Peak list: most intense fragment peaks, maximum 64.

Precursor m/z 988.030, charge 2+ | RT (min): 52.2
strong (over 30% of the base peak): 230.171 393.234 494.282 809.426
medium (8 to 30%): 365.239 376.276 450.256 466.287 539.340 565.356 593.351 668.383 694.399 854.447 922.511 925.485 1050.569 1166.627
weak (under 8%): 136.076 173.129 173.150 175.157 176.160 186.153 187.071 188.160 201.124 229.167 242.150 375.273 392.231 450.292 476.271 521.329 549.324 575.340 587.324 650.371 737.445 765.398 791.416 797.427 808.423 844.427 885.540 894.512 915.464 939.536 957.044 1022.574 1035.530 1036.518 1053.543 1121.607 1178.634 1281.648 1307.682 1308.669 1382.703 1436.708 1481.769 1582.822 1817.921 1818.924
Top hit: [TMT6plex]-YTVTDLQAGEEYK[TMT6plex]
Est. probability: 0.99
Elemental formula: C83[13C]8H141N17[15N]2O29
Calculated monoisotopic mass: 1974.0352 Da
Bonds covered: 12 of 12
Source protein: Titin (Ttn, A2ASS6)
Location: 30102-30114
Protein's organism: Mus musculus
Neutral mass: 1974.045 Da
Order not fixed by the main ion series: none
Peak annotations: {"cleaved tag": 230.171, "b5": 809.426, "b2": 494.282, "b1": 393.234, "y1": 376.276, "y2": 539.340, "y5": 854.447, "a1": 365.239, "b3": 593.351, "y6": 925.485, "y3": 668.383, "b7": 1050.569, "b6": 922.511, "y8": 1166.627, "a2": 466.287, "a3": 565.356, "b4": 694.399, "y7": 1053.543, "y3-H2O": 650.371, "y10": 1382.703, "b3-H2O": 575.340, "y7-NH3": 1036.518, "b2-H2O": 476.271, "y4": 797.427, "b5-H2O": 791.416, "b8": 1121.607, "b10": 1307.682, "y9": 1281.648, "a7": 1022.574, "int TV": 201.124, "a6": 894.512, "b9": 1178.634, "int TV-CO": 173.129, "y2-H2O": 521.329, "y7-H2O": 1035.530, "immonium Y": 136.076, "y11": 1481.769, "int LQ": 242.150, "b11": 1436.708, "y12": 1582.822, "int GE": 187.071}

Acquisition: Organism(s): Mus musculus. The sample: material: skeletal muscle. Proteolysis was carried out with trypsin. Instrument = Q Exactive HF.